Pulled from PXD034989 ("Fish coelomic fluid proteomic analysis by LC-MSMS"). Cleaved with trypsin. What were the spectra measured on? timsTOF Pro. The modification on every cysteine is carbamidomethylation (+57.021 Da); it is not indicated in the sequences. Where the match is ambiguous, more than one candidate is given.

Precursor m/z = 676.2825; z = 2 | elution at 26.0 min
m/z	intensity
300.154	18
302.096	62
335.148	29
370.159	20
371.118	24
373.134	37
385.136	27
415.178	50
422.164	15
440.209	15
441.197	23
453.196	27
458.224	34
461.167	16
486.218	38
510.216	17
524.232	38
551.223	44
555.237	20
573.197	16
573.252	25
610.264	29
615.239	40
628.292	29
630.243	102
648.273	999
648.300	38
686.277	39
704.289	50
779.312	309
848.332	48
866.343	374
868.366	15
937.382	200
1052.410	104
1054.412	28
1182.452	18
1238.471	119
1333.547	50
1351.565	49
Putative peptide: LGEDASMPSECR
Probability correct: 99%
Modifications: only the fixed ones; Error: -2.9 ppm; Cleavages seen: 8 of 11; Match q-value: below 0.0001; Order not shown by the fragments: G2-E3, S9-E10, C11-R12
Fragment ions:
b3 300.15
internal-GED 302.10
y2 335.15
internal-GEDA 373.13
b4 415.18
a5 458.22
b5 486.22
y4 551.22
b6-H2O 555.24
b6 573.25
y5 648.27
b7-H2O 686.28
b7 704.29
y6 779.31
y7-H2O 848.33
y7 866.34
y8 937.38
y9 1052.41
y11 1238.47